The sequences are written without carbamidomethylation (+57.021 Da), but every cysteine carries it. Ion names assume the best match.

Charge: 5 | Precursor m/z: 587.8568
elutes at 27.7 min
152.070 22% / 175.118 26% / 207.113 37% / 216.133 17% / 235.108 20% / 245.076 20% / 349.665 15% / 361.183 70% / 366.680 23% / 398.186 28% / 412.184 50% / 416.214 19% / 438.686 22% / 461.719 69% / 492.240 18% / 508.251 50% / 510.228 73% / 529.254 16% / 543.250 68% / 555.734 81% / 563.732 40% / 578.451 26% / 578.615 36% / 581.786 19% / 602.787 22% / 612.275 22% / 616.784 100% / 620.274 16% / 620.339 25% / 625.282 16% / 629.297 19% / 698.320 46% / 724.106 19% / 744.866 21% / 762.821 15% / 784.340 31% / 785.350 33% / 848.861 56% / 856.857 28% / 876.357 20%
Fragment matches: no ion series assigned
Interpretation: none found

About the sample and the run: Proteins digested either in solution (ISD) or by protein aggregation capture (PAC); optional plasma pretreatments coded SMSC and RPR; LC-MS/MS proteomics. Sample details: material: plasma. Peptides were produced with trypsin as the protease. Which fragmentation method? HCD.